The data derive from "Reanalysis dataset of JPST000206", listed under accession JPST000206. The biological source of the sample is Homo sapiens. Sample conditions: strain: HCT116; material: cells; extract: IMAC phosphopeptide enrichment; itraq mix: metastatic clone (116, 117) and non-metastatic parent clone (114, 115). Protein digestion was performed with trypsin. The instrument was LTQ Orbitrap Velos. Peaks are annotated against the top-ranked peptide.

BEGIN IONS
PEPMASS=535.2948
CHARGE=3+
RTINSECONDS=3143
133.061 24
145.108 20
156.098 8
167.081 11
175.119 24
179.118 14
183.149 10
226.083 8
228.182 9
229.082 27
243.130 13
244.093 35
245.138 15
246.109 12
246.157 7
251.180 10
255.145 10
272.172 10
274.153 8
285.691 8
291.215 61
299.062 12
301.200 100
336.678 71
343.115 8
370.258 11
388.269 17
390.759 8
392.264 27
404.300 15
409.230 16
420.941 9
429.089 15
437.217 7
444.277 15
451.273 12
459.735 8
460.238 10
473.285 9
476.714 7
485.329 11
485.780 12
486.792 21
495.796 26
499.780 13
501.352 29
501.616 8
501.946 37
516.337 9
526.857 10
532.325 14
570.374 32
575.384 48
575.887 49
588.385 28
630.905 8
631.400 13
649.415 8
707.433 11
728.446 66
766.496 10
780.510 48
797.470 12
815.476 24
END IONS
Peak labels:
- y1 +K(itraq4), 291.22
- y2 +L, 404.30
- y3 +P, 501.35
- y3²⁺, 251.18
- b2 +(ac)-AD, 229.08
- y4-H3PO4, 570.37
- y4-H3PO4²⁺, 285.69
- y6-H3PO4, 780.51
- y6-H3PO4²⁺, 390.76
- y7-H3PO4²⁺, 526.86
- y8-H3PO4²⁺, 575.38
- intact tag, 145.11
- y8-H3PO4²⁺ iso1, 575.89
Proposed sequence: (ac)-ADQPK(itraq4)PIS(ph)PLK(itraq4) 99%
Modifications: acetylation on the N-terminus, an iTRAQ 4-plex tag on K5, phosphorylation on S8 and an iTRAQ 4-plex tag on K11 | Formula: C64[13C]6H119N16[15N]2O22P | Error: -0.0 ppm | Share of listed intensity explained: 29% | Bonds covered: 4 of 10 | Protein match: Mitochondrial carnitine/acylcarnitine carrier protein (SLC25A20, O43772) | Organism: Homo sapiens